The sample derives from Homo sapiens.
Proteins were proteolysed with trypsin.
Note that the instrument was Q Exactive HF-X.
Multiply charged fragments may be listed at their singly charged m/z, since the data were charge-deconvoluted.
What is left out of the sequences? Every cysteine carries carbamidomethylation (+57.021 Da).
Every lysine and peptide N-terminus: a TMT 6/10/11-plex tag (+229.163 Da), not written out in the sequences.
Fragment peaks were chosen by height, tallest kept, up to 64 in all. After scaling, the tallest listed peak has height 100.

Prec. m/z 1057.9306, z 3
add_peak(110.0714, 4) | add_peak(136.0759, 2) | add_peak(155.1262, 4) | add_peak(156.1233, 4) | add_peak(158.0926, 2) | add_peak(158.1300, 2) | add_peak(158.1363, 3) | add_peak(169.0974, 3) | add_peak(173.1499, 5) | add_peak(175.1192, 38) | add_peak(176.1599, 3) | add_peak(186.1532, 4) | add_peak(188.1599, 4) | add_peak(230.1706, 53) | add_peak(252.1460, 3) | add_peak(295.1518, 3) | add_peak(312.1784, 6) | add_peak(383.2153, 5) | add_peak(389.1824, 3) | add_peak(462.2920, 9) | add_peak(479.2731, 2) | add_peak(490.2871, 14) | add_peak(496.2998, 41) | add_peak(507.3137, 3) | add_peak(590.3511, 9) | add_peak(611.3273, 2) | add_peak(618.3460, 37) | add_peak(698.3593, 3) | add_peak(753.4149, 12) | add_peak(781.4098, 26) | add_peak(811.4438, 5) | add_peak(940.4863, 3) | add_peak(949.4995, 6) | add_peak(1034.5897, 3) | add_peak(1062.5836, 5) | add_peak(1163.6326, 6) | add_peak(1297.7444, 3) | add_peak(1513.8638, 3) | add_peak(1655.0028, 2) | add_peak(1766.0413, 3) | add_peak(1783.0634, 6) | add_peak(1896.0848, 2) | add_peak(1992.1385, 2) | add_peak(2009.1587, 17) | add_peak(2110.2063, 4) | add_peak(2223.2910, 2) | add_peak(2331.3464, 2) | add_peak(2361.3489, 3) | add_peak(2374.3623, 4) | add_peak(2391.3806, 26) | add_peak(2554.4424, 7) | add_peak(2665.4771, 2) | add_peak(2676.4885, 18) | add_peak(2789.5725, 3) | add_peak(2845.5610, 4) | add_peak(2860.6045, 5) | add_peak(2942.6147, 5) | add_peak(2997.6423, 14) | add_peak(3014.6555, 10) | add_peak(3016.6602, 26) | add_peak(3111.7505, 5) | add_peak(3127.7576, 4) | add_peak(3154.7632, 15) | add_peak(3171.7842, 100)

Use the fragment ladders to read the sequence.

Neutral mass 3170.770 Da (precursor m/z 1057.9306, 3+).

For the y series, read from the C-terminus and start from water plus a proton (19.018):
y1 175.1192: +156.1014 = R
y2 312.1784: +137.0592 = H
y3 383.2153: +71.0369 = A
y4 496.2998: +113.0845 = L/I
y5 611.3273: +115.0275 = D
y6 698.3593: +87.0320 = S
y7 811.4438: +113.0845 = L/I
y8 940.4863: +129.0425 = E
y9 1297.7444: +357.2581 = K(+229.16)
y10 1655.0028: +357.2584 = K(+229.16)
y11 1783.0634: +128.0606 = Q
y13 2009.1587: +226.0953 = a gap (could be E + P, in either order)
y14 2110.2063: +101.0476 = T
y15 2223.2910: +113.0847 = L/I
y17 2391.3806: +168.0896 = a gap (could be A + P, in either order)
y18 2554.4424: +163.0618 = Y
y20 2845.5610: +291.1186 = a gap (could be Q + Y, in either order)
Between the last y ion and the whole peptide (MH+): 326.22 = P with the terminal +229.16

b ions, from the N-terminus, starting at a proton (1.007):
b2 490.2871: +489.2798 = a gap (could be L/I + M(+15.99), or P + Y, after taking off the terminal +229.16, in either order)
b3 618.3460: +128.0589 = Q
b4 781.4098: +163.0638 = Y
b6 949.4995: +168.0897 = a gap (could be A + P, in either order)
b7 1062.5836: +113.0841 = L/I
b8 1163.6326: +101.0490 = T
b 2361.3489: +1197.7163 = an unresolved gap
b 2676.4885: +315.1396 = a gap (could be E + W, in either order)
b 2789.5725: +113.0840 = L/I
b 2860.6045: +71.0320 = A
MH+ minus water minus the last b ion: 293.16 = a gap (could be H + R, in either order)

From b 490.2871, y 2845.5610 and the neutral mass: 163.06 = Y

Partial sequence: PYQY{168.0897}LT{226.0953}QKKELSDLAHR. L = Leu or Ile.

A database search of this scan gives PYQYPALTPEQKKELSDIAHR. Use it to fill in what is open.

168.0897 = PA (calculated 168.090)
226.0953 = PE (calculated 226.095)
Peptide mass: 3170.770 Da (calculated).

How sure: 99%
Explained peaks: 110.0714 immonium H, 136.0759 immonium Y, 158.0926 y1-NH3, 169.0974 int PA, 175.1192 y1, 230.1706 intact tag, 295.1518 y2-NH3, 312.1784 y2, 383.2153 y3, 389.1824 int QYP, 462.2920 a2, 479.2731 y4-NH3, 490.2871 b2, 496.2998 y4, 590.3511 a3, 611.3273 y5, 618.3460 b3, 698.3593 y6, 753.4149 a4, 781.4098 b4, 811.4438 y7, 940.4863 y8, 949.4995 b6, 1034.5897 a7, 1062.5836 b7, 1163.6326 b8, 1297.7444 y9, 1655.0028 y10, 1766.0413 y11-NH3, 1783.0634 y11, 1992.1385 y13-NH3, 2009.1587 y13, 2110.2063 y14, 2223.2910 y15, 2361.3489 b14, 2374.3623 y17-NH3, 2391.3806 y17, 2554.4424 y18, 2665.4771 y19-NH3, 2676.4885 b17, 2789.5725 b18, 2845.5610 y20, 2860.6045 b19, 3171.7842 p